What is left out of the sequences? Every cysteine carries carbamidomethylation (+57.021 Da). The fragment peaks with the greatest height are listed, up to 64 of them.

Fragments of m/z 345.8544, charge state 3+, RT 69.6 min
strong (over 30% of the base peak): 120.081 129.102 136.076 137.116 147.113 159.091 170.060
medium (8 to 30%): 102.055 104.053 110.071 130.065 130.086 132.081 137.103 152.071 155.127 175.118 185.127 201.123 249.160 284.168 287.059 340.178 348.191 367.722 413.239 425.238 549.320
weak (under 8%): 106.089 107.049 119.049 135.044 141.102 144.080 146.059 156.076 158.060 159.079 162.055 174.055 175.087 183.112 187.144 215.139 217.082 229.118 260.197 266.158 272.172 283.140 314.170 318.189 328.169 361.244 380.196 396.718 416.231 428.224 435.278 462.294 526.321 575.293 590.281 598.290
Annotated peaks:
129.102,y1-18
130.086,y1-17
147.113,y1
159.091,imm W
260.197,y2
266.158,y5-18^2
340.178,prec-17^3
361.244,y3
367.722,y7^2
416.231,y8-18^2
425.238,y8^2
462.294,y4
549.320,y5
Ranking:
* WDGKSTTIK - confident
Modified residues: none
Protein: Fatty acid-binding protein, adipocyte (FABP4, P15090)
Species: Homo sapiens
Observed mass: 1034.541 Da
Residues the ladder does not order: G3-K4

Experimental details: The sample under study is from Homo sapiens. Sample details: material: breast tumour tissue (FFPE) spiked with super-SILAC mix. The proteins were cleaved with trypsin. Precursors were fragmented using HCD.